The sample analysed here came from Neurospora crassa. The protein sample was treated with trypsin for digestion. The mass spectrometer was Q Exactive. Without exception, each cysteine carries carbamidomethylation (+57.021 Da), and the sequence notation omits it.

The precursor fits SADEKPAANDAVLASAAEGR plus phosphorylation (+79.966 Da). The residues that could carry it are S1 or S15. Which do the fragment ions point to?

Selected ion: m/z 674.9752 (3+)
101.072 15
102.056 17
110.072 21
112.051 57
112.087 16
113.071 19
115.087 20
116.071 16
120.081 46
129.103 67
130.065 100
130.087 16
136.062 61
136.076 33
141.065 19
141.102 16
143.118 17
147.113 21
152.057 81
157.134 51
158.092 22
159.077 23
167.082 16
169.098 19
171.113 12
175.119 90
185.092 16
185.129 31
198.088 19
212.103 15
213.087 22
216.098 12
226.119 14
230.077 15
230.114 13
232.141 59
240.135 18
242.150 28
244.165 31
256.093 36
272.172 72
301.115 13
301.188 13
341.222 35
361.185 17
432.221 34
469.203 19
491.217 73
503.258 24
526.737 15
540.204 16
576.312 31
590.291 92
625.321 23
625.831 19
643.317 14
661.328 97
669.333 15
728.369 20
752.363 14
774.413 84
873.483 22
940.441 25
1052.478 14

Fits S1, not S15: y6 at 590.291, y7 at 661.328 and y8 at 774.413. Modification site S1, peptide S(ph)ADEKPAANDAVLASAAEGR.

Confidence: 0.99
Peaks accounted for: 661.328 is y7, 590.291 is y6, 175.119 is y1, 774.413 is y8, 491.217 is b10-H3PO4^2, 232.141 is y2, 256.093 is b3-H3PO4, 432.221 is y4, 503.258 is y5, 158.092 is y1-NH3, 873.483 is y9, 469.203 is int. PAAND, 141.065 is b2-H3PO4, 240.135 is int. PAA, 361.185 is y3, 102.056 is imm(E), 540.204 is b10^2, 112.087 is imm(R-NH3), 526.737 is b11-H3PO4^2, 212.103 is int. ASA-H2O, 643.317 is y7-H2O, 752.363 is b8-H3PO4, 230.114 is int. ASA, 301.115 is int. AND